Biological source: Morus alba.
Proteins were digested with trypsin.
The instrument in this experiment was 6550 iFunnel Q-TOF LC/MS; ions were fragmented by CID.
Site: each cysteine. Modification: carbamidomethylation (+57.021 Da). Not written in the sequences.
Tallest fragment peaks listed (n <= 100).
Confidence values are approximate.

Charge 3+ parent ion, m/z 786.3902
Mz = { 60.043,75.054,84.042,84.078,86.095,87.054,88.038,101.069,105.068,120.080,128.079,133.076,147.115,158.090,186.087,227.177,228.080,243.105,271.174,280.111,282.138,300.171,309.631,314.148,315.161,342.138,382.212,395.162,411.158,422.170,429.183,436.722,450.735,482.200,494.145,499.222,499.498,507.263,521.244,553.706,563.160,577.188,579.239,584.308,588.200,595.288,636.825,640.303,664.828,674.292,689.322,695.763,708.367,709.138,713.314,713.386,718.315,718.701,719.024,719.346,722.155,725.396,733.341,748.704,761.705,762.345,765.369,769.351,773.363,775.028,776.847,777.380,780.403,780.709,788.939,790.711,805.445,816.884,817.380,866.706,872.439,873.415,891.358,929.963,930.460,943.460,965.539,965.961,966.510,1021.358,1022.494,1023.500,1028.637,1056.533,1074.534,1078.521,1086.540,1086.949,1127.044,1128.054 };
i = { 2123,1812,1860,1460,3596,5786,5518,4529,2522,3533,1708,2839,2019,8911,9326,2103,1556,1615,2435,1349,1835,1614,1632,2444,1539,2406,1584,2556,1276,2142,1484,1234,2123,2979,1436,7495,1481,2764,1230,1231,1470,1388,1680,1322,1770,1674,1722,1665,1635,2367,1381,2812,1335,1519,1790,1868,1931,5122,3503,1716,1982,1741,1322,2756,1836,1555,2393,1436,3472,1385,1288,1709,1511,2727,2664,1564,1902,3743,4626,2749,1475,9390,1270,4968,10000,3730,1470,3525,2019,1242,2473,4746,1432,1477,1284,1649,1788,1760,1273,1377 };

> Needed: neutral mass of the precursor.
2356.149 Da, where the mass equals 3 times (m/z − 1.00728).

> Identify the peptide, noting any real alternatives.
NAQNAILSGCSAGGLASILHCDK
Confidence in the match: 0.90

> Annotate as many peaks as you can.
147.115,y1
422.170,y3
872.439,y7
436.722,y7^2+
943.460,y8
1056.533,y9
664.828,y13^2+
773.363,y15^2+
816.884,y16^2+
873.415,y17^2+
929.963,y18^2+
1022.494,y20^2+
1086.540,y21^2+
186.087,b2
314.148,b3
499.222,b5
725.396,b7
411.158,b4-17
482.200,b5-17
595.288,b6-17
708.367,b7-17
87.054,a1
158.090,a2
780.709,prec-17^3+
86.095,immonium L/I
88.038,immonium D
817.380,y16^2+ iso1
930.460,y18^2+ iso1